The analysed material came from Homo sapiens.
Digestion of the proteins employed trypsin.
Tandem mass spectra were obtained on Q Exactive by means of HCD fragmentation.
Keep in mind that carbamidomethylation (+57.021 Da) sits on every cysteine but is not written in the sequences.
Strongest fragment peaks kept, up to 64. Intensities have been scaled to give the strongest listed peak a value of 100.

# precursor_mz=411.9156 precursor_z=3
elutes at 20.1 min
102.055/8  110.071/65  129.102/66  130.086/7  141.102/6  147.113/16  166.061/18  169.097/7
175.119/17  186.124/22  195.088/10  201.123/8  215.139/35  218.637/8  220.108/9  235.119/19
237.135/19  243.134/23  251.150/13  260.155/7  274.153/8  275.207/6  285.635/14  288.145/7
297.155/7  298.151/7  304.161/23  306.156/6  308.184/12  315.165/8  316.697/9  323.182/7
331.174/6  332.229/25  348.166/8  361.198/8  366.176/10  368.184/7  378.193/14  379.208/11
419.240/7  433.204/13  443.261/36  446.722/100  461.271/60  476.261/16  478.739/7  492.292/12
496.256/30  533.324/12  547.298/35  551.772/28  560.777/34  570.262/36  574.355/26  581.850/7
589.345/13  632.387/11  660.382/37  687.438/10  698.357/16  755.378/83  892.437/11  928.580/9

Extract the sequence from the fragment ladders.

The uncharged mass of the precursor at m/z 411.9156 (3+) is 1232.725 Da.

Beginning at water plus a proton (19.018), read the y ions from the C-terminus:
y1 147.113: +128.095 = K
y2 275.207: +128.094 = K
y3 332.229: +57.022 = G
y4 461.271: +129.042 = E
y5 574.355: +113.084 = L/I
y6 687.438: +113.083 = L/I
y8 928.580: +241.142 = a gap that fits L/I + Q (order open)
Subtract the last y ion from the whole peptide (MH+): 305.15 = unidentified residues

In the b series, reading runs from the N-terminus and begins at a proton (1.007):
b2 169.097: +168.090 = a gap that fits A + P (order open)
b3 306.156: +137.059 = H
b4 419.240: +113.084 = L/I
b5 547.298: +128.058 = Q
b6 660.382: +113.084 = L/I

That gives [168.090 Da]HLQLLEGKK; these steps do not settle the rest. Mass does not tell L from I, so L stands for either.

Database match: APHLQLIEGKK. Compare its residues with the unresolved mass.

The gap of 168.090 is AP, calculated 168.090.
Its calculated mass is 1232.724 Da, and the precursor gives 1232.725.

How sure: 99%
Marked peaks:
- 102.055: immonium E
- 110.071: immonium H
- 129.102: y1-H2O
- 130.086: y1-NH3
- 141.102: a2
- 147.113: y1
- 169.097: b2
- 274.153: b5^2
- 275.207: y2
- 288.145: b3-H2O
- 297.155: internal EGK-H2O
- 306.156: b3
- 315.165: internal EGK
- 332.229: y3
- 379.208: internal HLQ
- 419.240: b4
- 443.261: y4-H2O
- 461.271: y4
- 476.261: internal PHLQ
- 492.292: internal HLQL
- 533.324: y9^2
- 547.298: b5
- 574.355: y5
- 581.850: y10^2
- 589.345: internal PHLQL
- 632.387: a6
- 660.382: b6
- 687.438: y6
- 928.580: y8